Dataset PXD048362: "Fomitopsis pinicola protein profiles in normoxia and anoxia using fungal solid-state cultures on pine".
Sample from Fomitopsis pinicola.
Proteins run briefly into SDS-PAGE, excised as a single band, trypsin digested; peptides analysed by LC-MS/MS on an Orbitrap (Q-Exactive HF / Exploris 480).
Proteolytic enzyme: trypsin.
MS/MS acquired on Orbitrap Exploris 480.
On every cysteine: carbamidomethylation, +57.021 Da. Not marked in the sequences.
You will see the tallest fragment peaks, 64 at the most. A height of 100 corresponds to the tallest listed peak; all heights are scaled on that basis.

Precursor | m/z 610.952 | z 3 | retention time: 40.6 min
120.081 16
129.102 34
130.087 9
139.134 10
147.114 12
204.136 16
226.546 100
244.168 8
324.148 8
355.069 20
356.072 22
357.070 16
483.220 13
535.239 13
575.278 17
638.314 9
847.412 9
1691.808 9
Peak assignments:
y1 147.11
y2 204.14
y5 535.24
b2 324.15
b8^2+ 483.22
b10^2+ 575.28
y1-H2O 129.10
y1-NH3 130.09
immonium F 120.08
Candidate sequences:
* HWDRSPDALAFSEDGK [90%]
PTMs: none; Monoisotopic mass: 1829.8333 Da; Backbone bonds with an ion: 6 of 15; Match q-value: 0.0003; Precursor neutral mass: 1829.834 Da; Residues whose order the peaks leave open: H1-W2, D3-A8, L9-A10, S12-D14